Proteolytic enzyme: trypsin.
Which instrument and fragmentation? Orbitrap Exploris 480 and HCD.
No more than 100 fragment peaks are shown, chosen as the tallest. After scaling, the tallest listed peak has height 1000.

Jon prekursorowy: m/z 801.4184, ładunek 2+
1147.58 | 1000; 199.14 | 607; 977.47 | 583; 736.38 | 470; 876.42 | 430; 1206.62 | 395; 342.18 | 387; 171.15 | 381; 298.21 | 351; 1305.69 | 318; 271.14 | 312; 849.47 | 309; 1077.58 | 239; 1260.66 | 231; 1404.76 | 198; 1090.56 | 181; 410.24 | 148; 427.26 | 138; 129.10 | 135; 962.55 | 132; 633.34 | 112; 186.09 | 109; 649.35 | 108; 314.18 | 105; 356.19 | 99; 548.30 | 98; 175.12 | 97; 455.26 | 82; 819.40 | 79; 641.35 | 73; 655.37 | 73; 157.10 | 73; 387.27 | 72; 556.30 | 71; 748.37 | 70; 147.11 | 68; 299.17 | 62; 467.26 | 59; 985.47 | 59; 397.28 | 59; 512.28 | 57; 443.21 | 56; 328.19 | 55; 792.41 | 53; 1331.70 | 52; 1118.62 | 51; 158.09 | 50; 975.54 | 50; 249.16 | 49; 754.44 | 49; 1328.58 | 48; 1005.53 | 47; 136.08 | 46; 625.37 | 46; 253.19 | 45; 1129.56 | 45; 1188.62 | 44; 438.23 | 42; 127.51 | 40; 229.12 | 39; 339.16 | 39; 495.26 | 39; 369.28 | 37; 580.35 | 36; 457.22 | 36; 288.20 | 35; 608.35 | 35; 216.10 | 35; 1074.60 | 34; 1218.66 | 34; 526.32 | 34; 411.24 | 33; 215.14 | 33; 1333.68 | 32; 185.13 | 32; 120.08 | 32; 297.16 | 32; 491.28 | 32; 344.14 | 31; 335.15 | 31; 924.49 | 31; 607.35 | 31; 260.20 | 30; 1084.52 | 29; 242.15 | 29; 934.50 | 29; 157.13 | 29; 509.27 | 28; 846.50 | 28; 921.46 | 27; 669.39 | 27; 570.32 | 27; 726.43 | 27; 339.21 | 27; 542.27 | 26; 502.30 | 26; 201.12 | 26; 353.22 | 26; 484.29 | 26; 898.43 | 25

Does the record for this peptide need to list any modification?
No, nothing to report.

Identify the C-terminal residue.
Residue: arginine (R).

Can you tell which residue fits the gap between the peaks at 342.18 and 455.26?
A difference of 113.08 is observed; it matches leucine or isoleucine (L/I), residue mass 113.08.

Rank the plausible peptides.
GVNALGLTGADMDVIR
Certainty: 99%
Runners-up: -

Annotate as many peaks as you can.
175.12 y1
288.20 y2
387.27 y3
502.30 y4
633.34 y5
748.37 y6
819.40 y7
876.42 y8
977.47 y9
1090.56 y10
1147.58 y11
1260.66 y12
1331.70 y13
157.10 b2
271.14 b3
342.18 b4
455.26 b5
512.28 b6
625.37 b7
158.09 y1-NH3
484.29 y4-H2O
1129.56 y11-H2O
438.23 b5-NH3
495.26 b6-NH3
607.35 b7-H2O
129.10 a2
314.18 a4
427.26 a5
792.41 prec-H2O(2+)
157.13 internal-AL-CO
185.13 internal-AL
186.09 internal-NA
215.14 internal-LT
242.15 internal-ALG
299.17 internal-NAL
328.19 internal-DVI
356.19 internal-NALG
Apparently also in the isolation window: VVVVEDLISTGGSSLK/2 at m/z 801.95, with y1 147.11, b2 199.14, y2 260.20, b3 298.21, b4 397.28, y5 491.28, b5 526.32, y6 548.30, b6 641.35, y7 649.35, y8 736.38, b7 754.44, y9 849.47, y10 962.55, y11 1077.58, y12 1206.62, y13 1305.69, y14 1404.76